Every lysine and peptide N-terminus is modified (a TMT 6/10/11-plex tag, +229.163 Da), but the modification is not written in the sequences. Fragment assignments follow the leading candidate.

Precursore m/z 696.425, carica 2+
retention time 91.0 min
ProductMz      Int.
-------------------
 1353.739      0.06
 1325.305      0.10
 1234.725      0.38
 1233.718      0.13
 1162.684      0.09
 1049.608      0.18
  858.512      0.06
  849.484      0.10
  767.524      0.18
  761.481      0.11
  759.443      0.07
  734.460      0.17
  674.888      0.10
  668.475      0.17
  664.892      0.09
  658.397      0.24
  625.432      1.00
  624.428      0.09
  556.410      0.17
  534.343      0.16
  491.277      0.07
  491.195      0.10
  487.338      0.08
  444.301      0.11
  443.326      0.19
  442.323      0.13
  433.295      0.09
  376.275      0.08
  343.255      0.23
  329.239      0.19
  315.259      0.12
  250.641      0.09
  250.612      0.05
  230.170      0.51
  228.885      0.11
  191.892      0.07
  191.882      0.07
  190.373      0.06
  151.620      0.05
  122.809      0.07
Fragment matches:
376.275 y1+
433.295 y2+
534.343 y3+
734.460 y5+
849.484 y6+
1049.608 y8+
343.255 b1+
444.301 b2+
658.397 b4+
759.443 b5+
858.512 b6+
315.259 a1+
230.170 intact tag
Possible identities:
- ITVDTVTGK, probability 90%
Formula: C56[13C]8H112N12[15N]2O19 | Bonds covered: 8 of 8 | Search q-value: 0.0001 | Precursor neutral mass: 1390.835 Da | Order not fixed by the main ion series: none

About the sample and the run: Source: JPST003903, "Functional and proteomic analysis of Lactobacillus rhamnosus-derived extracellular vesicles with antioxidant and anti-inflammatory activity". The biological source of the sample is Lacticaseibacillus rhamnosus. Experimental condition: strain: BS-Pro-8 (KCTC 15876BP); material: bacterial vesicles (extracellular vesicles and cell-derived vesicles, pooled); method: TMT 6-plex, nano-LC C18, Orbitrap Exploris 480; tmt channels: extracellular vesicles and cell-derived vesicles. The digestion used trypsin. Note that fragmentation was by HCD.